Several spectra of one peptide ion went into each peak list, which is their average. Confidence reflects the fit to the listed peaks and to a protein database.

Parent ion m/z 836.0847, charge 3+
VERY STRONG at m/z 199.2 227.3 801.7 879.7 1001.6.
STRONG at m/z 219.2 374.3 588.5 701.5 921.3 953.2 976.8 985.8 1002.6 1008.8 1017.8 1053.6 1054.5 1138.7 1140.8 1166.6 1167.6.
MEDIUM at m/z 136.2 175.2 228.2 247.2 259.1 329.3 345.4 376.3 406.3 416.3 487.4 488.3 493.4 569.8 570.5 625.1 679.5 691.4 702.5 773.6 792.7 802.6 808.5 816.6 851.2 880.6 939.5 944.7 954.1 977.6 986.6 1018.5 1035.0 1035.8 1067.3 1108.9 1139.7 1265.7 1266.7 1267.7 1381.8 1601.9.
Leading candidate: LLFVEM[Oxidation]GVGYDQHGQDITAAAVR (high, 99%)
PTMs: oxidation on M6
Calculated monoisotopic mass: 2505.2322 Da
Share of listed intensity explained: 61%
Order not shown by the fragments: G9-Y10, G14-Q15, A21-V22
Labelled peaks:
136.2	imm. Y
175.2	y1
199.2	a2
227.3	b2
345.4	y3
374.3	b3
416.3	y4
487.4	y5
569.8	y11^2+
588.5	y6
625.1	y12-H2O^2+
691.4	y13^2+
701.5	y7
702.5	y7 M+1
792.7	y15-H2O^2+ or y22-H2O^3+
801.7	y15^2+
816.6	y8
851.2	y16^2+
879.7	y17^2+
953.2	y18^2+
1001.6	y10
1002.6	y10 M+1
1017.8	y19^2+
1067.3	y20^2+
1138.7	y11
1139.7	y11 M+1
1140.8	y21^2+
1166.6	b22^2+
1266.7	y12
1267.7	y12 M+1
1381.8	y13
1601.9	y15

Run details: Sample origin: Zea mays. Fragmentation = HCD. Fragments were measured at unit resolution, so match them within 0.5 m/z.